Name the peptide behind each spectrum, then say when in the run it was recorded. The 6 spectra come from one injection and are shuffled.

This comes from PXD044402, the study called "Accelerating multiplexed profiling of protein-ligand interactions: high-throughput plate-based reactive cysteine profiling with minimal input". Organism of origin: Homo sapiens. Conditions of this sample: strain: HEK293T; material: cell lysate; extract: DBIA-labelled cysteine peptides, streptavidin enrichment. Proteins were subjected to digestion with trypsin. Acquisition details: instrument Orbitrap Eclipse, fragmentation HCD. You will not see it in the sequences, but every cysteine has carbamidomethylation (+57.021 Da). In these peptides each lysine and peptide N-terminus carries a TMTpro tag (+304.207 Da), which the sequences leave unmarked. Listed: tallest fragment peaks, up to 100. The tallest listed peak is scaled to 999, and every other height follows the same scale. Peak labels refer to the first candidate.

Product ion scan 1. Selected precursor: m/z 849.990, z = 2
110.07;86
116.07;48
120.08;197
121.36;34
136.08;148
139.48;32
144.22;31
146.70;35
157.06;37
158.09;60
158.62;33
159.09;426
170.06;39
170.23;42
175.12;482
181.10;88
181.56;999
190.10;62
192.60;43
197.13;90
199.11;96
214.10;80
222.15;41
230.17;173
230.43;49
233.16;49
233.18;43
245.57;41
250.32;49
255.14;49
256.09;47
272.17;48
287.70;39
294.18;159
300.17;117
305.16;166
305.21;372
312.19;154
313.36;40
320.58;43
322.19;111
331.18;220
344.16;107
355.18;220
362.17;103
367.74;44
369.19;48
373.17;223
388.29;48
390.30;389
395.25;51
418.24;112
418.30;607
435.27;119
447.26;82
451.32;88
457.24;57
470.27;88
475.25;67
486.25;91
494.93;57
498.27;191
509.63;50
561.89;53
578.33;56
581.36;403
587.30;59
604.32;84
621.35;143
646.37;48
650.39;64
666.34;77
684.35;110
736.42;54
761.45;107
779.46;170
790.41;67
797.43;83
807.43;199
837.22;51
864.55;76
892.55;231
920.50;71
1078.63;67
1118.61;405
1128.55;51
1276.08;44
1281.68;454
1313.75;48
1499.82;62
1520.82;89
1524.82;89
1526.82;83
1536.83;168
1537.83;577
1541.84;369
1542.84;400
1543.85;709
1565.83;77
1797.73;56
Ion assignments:
y1+ +R 175.12
y2+ +F 322.19
y3+ +L 435.27
y4+ +W 621.35
y5+ +W 807.43
y8+ +PTI 1118.61
y9+ +Y 1281.68
b1+ +I 418.30
b2+ +Y 581.36
b4+ +PT 779.46
b5+ +I 892.55
b6+ +W 1078.63
y1-NH3+ 158.09
y2-NH3+ 305.16
y3-NH3+ 418.24
y4-NH3+ 604.32
y5-NH3+ 790.41
b4-H2O+ 761.45
a1+ 390.30
a5+ 864.55
PTI-H2O internal 294.18
PTI internal 312.19
YPT-H2O internal 344.16
YPT internal 362.17
YPTI internal 475.25
IWW internal 486.25
PTIW internal 498.27
TIWW internal 587.30
PTIWW internal 684.35
PTIWWL internal 797.43
F immonium 120.08
Y immonium 136.08
W immonium 159.09
tag ion 305.21
Top hit: IYPTIWWLFR [confident]
Retention time: 162.0 min

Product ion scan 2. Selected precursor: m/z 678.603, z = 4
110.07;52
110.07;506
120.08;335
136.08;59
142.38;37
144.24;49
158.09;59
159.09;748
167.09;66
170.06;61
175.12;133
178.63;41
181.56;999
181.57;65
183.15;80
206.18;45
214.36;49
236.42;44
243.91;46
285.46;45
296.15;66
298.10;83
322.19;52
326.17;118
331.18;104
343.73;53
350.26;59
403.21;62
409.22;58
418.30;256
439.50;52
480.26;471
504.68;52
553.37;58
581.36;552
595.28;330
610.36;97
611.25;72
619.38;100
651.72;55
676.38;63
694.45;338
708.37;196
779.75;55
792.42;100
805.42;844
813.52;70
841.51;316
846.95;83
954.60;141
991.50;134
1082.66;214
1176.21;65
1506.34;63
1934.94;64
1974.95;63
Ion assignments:
y1+ +R 175.12
y2+ +F 322.19
y3+ +S 409.22
y4+ +A 480.26
y5+ +D 595.28
y6+ +L 708.37
y7+ +P 805.42
y7++ 403.21
y8+ +W 991.50
b1+ +L 418.30
b2+ +Y 581.36
b3+ +L 694.45
b4+ +F 841.51
b5+ +L 954.60
b6+ +Q 1082.66
b7++ +H 610.36
b10++ +CFG 792.42
y1-NH3+ 158.09
a2+ 553.37
a4+ 813.52
HC internal 298.10
PLD internal 326.17
H immonium 110.07
F immonium 120.08
Y immonium 136.08
W immonium 159.09
Top hit: LYLFLQHCFGHWPLDASFR [confident]
Retention time: 132.7 min

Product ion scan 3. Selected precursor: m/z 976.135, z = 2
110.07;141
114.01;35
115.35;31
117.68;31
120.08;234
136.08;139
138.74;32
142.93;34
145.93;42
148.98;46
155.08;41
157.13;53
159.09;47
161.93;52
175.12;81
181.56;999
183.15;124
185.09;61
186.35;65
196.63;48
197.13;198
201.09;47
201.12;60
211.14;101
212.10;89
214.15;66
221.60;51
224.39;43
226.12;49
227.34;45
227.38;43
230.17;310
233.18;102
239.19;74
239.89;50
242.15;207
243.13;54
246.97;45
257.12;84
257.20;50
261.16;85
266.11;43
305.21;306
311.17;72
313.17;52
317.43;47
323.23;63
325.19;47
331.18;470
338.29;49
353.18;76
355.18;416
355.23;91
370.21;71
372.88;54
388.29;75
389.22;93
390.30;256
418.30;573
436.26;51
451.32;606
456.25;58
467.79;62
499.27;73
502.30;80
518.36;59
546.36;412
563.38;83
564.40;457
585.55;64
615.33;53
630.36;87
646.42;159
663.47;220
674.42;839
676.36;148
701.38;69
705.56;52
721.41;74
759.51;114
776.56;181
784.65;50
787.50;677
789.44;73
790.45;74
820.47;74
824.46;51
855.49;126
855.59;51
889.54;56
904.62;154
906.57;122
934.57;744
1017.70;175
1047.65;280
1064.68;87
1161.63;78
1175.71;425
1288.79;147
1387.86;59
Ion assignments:
y1+ +K 451.32
y2+ +L 564.40
y3+ +V 663.47
y4+ +L 776.56
y5+ +Q 904.62
y6+ +I 1017.70
b1+ +L 418.30
b2+ +Q 546.36
b3+ +Q 674.42
b4+ +L 787.50
b5+ +F 934.57
b6+ +I 1047.65
b7+ +Q 1175.71
b8+ +L 1288.79
b9+ +V 1387.86
a1+ 390.30
a2+ 518.36
a3+ 646.42
a4+ 759.51
a5+ 906.57
QL-CO internal 214.15
QL internal 242.15
QQ internal 257.12
LF internal 261.16
IQL internal 355.23
QQL internal 370.21
QLF internal 389.22
QLFI internal 502.30
F immonium 120.08
tag ion 305.21
Top hit: LQQLFIQLVLK [confident]
Retention time: 173.8 min

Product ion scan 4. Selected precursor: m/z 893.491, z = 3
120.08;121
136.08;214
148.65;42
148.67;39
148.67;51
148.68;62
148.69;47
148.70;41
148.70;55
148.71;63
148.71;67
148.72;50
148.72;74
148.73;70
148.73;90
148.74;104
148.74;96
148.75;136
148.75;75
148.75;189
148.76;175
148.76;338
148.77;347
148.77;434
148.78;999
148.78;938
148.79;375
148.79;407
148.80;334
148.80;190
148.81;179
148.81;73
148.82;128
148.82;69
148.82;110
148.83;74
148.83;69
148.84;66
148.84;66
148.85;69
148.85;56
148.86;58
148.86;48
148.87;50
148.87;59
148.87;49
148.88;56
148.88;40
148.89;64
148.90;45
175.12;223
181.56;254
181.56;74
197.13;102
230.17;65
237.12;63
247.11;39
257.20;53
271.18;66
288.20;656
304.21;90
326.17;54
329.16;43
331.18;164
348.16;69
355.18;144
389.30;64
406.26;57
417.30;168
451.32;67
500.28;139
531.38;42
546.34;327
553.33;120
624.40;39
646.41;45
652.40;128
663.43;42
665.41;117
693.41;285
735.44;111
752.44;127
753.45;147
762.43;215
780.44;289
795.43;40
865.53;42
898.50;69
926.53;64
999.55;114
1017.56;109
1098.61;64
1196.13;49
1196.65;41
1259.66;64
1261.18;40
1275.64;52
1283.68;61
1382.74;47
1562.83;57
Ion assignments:
y1+ +R 175.12
y2+ +L 288.20
y4+ +PD 500.28
y13+ 1562.83
b1+ +T 406.26
b2+ +F 553.33
b3+ +V 652.40
b4+ +T 753.45
b6+ +YT 1017.56
b18++ 1196.13
y2-NH3+ 271.18
y10-NH3+ 1196.65
y11-NH3+ 1283.68
y12-NH3+ 1382.74
b4-H2O+ 735.44
b6-H2O+ 999.55
b7-H2O+ 1098.61
a3+ 624.40
F immonium 120.08
Y immonium 136.08
Top hit: TFVTYTVYVSMIALERPDLR [confident]
Retention time: 147.7 min

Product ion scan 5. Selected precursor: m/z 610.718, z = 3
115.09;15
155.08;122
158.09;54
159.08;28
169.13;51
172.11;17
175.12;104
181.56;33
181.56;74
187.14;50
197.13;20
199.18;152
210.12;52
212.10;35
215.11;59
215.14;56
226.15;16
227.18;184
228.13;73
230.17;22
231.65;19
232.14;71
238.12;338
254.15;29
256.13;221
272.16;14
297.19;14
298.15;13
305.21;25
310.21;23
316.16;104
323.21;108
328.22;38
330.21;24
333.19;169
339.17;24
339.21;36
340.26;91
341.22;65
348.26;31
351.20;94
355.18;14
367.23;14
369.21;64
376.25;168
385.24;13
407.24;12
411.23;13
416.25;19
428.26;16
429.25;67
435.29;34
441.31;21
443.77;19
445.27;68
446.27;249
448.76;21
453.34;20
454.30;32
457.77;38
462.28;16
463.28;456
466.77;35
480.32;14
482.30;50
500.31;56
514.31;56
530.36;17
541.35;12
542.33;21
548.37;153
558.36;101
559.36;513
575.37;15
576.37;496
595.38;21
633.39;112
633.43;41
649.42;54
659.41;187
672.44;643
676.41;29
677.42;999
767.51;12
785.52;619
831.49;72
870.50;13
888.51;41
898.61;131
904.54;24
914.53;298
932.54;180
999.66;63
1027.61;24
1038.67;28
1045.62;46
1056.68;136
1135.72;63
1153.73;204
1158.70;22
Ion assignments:
y1+ +R 175.12
y2+ +G 232.14
y3+ +T 333.19
y4+ +L 446.27
y5+ +I 559.36
y6+ +I 672.44
y7+ +L 785.52
y8+ +I 898.61
y9+ +T 999.66
y10+ +G 1056.68
y11+ +P 1153.73
b1+ +A 376.25
b2+ +S 463.28
b3+ +I 576.37
b4+ +T 677.42
b6+ +PG 831.49
b7+ +T 932.54
b8+ +I 1045.62
b9+ +L 1158.70
y1-NH3+ 158.09
y2-NH3+ 215.11
y3-NH3+ 316.16
y4-H2O+ 428.26
y4-NH3+ 429.25
y5-H2O+ 541.35
y5-NH3+ 542.33
y7-H2O+ 767.51
y10-H2O+ 1038.67
y11-H2O+ 1135.72
b2-H2O+ 445.27
b3-H2O+ 558.36
b4-H2O+ 659.41
b7-H2O+ 914.53
b8-H2O+ 1027.61
a1+ 348.26
a2+ 435.29
a3+ 548.37
a4+ 649.42
a7+ 904.54
PG internal 155.08
GT internal 159.08
IT-CO internal 187.14
IT-H2O internal 197.13
IL-CO internal 199.18
IT internal 215.14
IL internal 227.18
TPG-H2O internal 238.12
GTI-H2O internal 254.15
TPG internal 256.13
GTI internal 272.16
TIL-H2O internal 310.21
TIL internal 328.22
ILI internal 340.26
ITPG internal 369.21
GTIL internal 385.24
TILI internal 441.31
ILII internal 453.34
PGTIL internal 482.30
PGTILI internal 595.38
tag ion 305.21
Top hit: ASITPGTILIILTGR [confident]
Retention time: 155.4 min

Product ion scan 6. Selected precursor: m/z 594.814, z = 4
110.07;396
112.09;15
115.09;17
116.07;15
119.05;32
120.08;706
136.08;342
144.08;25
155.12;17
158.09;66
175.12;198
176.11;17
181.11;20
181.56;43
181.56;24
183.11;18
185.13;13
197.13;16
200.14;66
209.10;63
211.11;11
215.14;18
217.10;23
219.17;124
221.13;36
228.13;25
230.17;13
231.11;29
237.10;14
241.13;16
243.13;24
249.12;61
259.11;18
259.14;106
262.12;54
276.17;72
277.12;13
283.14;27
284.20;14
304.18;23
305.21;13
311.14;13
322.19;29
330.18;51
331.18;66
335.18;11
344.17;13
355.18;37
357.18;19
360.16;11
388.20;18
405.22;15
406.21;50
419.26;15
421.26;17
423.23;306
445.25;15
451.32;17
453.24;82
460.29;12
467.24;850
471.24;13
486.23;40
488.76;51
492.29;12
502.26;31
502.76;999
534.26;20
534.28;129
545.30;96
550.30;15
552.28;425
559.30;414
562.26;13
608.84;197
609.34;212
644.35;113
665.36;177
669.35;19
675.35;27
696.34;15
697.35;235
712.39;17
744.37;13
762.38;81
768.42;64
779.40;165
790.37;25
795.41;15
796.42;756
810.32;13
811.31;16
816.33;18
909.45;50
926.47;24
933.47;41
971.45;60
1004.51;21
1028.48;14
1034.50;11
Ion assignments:
y1+ +R 175.12
y2+ +T 276.17
y3+ +F 423.23
y4+ +E 552.28
y5+ +I 665.36
y6+ +N 779.40
y7+ +F 926.47
b1+ +N 419.26
b2+ +D 534.28
b3+ +Y 697.35
b4+ +V 796.42
b5+ +H 933.47
b5++ 467.24
b6+ +A 1004.51
b6++ 502.76
b7++ +L 559.30
b8++ +V 608.84
b9++ +A 644.35
y1-NH3+ 158.09
y2-NH3+ 259.14
y3-H2O+ 405.22
y3-NH3+ 406.21
y4-H2O+ 534.26
y6-NH3+ 762.38
y7-NH3+ 909.45
b7-H2O++ 550.30
a3+ 669.35
a4+ 768.42
HA-CO internal 181.11
AL internal 185.13
NI-CO internal 200.14
HA internal 209.10
IE-CO internal 215.14
FT-CO internal 221.13
NI internal 228.13
FT-H2O internal 231.11
IE internal 243.13
FT internal 249.12
EF-H2O internal 259.11
FN internal 262.12
EF internal 277.12
YF-CO internal 283.14
ALV internal 284.20
YF internal 311.14
HAL internal 322.19
NIE internal 357.18
VHAL internal 421.26
YVHA internal 471.24
H immonium 110.07
R-NH3 immonium 112.09
F immonium 120.08
Y immonium 136.08
tag ion 305.21
b8++ 13C 609.34
Top hit: NDYVHALVAYFNIEFTR [confident]
Retention time: 135.6 min